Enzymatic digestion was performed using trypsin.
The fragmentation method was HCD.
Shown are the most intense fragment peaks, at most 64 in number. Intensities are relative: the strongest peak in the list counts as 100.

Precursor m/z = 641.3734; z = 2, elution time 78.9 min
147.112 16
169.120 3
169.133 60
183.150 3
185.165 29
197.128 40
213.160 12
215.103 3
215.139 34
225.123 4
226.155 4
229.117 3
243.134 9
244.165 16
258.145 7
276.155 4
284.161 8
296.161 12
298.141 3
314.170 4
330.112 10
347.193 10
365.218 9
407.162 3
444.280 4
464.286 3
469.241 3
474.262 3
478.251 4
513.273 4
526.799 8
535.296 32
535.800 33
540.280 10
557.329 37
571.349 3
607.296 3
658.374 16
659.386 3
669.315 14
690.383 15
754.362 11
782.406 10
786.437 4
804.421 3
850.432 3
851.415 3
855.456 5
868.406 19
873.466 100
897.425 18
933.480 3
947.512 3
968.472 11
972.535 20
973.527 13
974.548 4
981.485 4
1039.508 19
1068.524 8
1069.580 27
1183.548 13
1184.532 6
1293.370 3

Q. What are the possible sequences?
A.
1. VLPVSQTPLAEK (confidence 99%)

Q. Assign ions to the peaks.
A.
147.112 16 y1
169.120 3 ?
169.133 60 ?
183.150 3 ?
185.165 29 a2
197.128 40 ?
213.160 12 b2
215.103 3 ?
215.139 34 ?
225.123 4 ?
226.155 4 ?
229.117 3 ?
243.134 9 ?
244.165 16 ?
258.145 7 y2-H2O
276.155 4 y2
284.161 8 internal PVS
296.161 12 internal LAE-H2O
298.141 3 ?
314.170 4 internal LAE
330.112 10 ?
347.193 10 y3
365.218 9 ?
407.162 3 ?
444.280 4 ?
464.286 3 ?
469.241 3 ?
474.262 3 ?
478.251 4 ?
513.273 4 ?
526.799 8 ?
535.296 32 y10 2+
535.800 33 y10 2+ isotope
540.280 10 ?
557.329 37 y5
571.349 3 ?
607.296 3 ?
658.374 16 y6
659.386 3 ?
669.315 14 ?
690.383 15 ?
754.362 11 ?
782.406 10 ?
786.437 4 y7
804.421 3 ?
850.432 3 ?
851.415 3 ?
855.456 5 y8-H2O
868.406 19 ?
873.466 100 y8
897.425 18 ?
933.480 3 ?
947.512 3 ?
968.472 11 ?
972.535 20 y9
973.527 13 ?
974.548 4 ?
981.485 4 ?
1039.508 19 ?
1068.524 8 ?
1069.580 27 y10
1183.548 13 ?
1184.532 6 ?
1293.370 3 ?
Apparently also in the isolation window: EAM[Oxidation]ENPEVFAK [z=2] - y3 365.218, y4 464.286, y6 690.383, y7 804.421